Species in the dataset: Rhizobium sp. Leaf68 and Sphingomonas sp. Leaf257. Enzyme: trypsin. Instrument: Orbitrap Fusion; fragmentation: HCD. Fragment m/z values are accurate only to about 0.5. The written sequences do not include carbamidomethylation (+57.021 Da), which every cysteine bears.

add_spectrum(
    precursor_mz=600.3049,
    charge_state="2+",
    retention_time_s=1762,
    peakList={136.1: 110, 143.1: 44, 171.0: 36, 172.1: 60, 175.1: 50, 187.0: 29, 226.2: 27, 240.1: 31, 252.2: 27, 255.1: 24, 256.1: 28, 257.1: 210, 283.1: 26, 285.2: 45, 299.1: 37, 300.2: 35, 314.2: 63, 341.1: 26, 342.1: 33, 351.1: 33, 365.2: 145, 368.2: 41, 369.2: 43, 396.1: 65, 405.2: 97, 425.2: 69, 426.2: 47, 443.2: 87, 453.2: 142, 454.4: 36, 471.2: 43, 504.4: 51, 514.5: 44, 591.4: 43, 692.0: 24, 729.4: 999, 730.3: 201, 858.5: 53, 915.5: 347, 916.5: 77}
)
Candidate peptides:
1) GGGLGEPQVTER | very high, 99%
Mods: none
Chemical formula: C49H82N16O19
Share of listed intensity explained: 77%
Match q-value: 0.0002
Residues the ladder does not order: P7-Q8, T10-E11
Explained peaks: 172.1 is b3 | 175.1 is y1 | 257.1 is a4 | 285.2 is b4 | 314.2 is a5 | 342.1 is b5 | 365.2 is y6 2+ | 405.2 is y3 | 443.2 is a6 | 453.2 is b6-H2O | 454.4 is b6-H2O M+1 | 471.2 is b6 | 504.4 is y4 | 591.4 is precursor-H2O 2+ | 729.4 is y6 | 730.3 is y6 M+1 | 858.5 is y7 | 915.5 is y8 | 916.5 is y8 M+1